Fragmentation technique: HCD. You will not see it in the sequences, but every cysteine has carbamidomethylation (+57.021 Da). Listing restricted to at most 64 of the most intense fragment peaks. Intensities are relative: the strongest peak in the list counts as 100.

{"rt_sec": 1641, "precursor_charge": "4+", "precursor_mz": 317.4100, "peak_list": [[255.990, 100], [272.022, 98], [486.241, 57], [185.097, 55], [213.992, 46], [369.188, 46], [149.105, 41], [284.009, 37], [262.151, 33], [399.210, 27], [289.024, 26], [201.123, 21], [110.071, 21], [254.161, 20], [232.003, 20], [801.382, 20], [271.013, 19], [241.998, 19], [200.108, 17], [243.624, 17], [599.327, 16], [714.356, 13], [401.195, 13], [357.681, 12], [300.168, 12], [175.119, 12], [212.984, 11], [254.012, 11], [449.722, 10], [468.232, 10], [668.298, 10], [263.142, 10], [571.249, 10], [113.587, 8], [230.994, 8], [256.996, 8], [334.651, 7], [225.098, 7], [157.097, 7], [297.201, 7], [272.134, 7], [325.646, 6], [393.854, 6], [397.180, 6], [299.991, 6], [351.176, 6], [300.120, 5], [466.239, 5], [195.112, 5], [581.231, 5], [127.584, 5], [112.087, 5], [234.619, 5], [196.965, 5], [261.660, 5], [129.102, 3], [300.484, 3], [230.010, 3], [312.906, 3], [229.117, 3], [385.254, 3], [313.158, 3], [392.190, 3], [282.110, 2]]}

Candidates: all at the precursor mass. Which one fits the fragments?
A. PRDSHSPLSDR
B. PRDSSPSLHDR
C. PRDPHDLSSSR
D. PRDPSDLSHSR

Choice D, PRDPSDLSHSR. A count of matched b and y ions gives 6 for A, 7 for B, 10 for C and 20 for D.

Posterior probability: 99%
Marked peaks: y1 175.119, y2 262.151, y3 399.210, y3^2 200.108, y4 486.241, y4^2 243.624, y5 599.327, y5^2 300.168, y6 714.356, y6^2 357.681, y7 801.382, y7^2 401.195, y8^2 449.722, b2 254.161, b2^2 127.584, b3 369.188, b3^2 185.097, b4 466.239, b6 668.298, b6^2 334.651, y4-H2O 468.232, y4-H2O^2 234.619, y7-H2O^2 392.190, b3-H2O 351.176, b6-H2O^2 325.646, precursor-H2O^4 312.906, LS internal 201.123, SH internal 225.098, DL internal 229.117, RD internal 272.134, DPS-H2O internal 282.110, DPS internal 300.120, imm H 110.071, imm R-NH3 112.087, precursor-H2O^4 13C 313.158